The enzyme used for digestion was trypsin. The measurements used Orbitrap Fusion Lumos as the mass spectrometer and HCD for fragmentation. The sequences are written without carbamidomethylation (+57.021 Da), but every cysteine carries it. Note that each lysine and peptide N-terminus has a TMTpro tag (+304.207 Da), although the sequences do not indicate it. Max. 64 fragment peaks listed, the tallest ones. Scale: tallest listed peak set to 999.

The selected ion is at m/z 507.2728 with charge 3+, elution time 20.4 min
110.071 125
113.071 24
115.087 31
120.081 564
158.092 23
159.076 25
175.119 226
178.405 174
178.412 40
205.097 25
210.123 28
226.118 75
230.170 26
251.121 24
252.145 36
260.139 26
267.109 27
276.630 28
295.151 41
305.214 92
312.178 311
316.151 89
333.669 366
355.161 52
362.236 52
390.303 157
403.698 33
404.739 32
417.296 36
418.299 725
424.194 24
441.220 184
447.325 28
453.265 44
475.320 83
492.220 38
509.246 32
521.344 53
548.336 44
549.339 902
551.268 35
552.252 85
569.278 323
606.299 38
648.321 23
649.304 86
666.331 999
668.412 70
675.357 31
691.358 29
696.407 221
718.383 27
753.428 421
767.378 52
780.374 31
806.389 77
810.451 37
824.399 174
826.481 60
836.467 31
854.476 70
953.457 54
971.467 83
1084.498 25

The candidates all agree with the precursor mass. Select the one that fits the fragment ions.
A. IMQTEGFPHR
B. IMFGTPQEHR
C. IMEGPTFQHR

B
Matches among the b and y ions: 5 for A, 14 for B and 5 for C.

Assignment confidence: secure, 99%
Fragment matches:
ion	m/z
y1 +R	175.119
y2 +H	312.178
y3 +E	441.220
y4 +Q	569.278
y5 +P	666.331
y5 2+	333.669
y6 +T	767.378
y7 +G	824.399
y8 +F	971.467
b1 +I	418.299
b2 +M	549.339
b3 +F	696.407
b4 +G	753.428
b5 +T	854.476
y1-NH3	158.092
y2-NH3	295.151
y3-NH3	424.194
y4-H2O	551.268
y4-NH3	552.252
y4-NH3 2+	276.630
y5-H2O	648.321
y5-NH3	649.304
y7-H2O	806.389
y7-H2O 2+	403.698
y8-H2O	953.457
y9-H2O	1084.498
b5-H2O	836.467
a1	390.303
a2	521.344
a3	668.412
a5	826.481
int(GT)	159.076
int(FG)	205.097
int(PQ)	226.118
int(EH)	267.109
int(PQE)	355.161
int(PQEH)	492.220
Imm-H	110.071
Imm-F	120.081
tag ion	305.214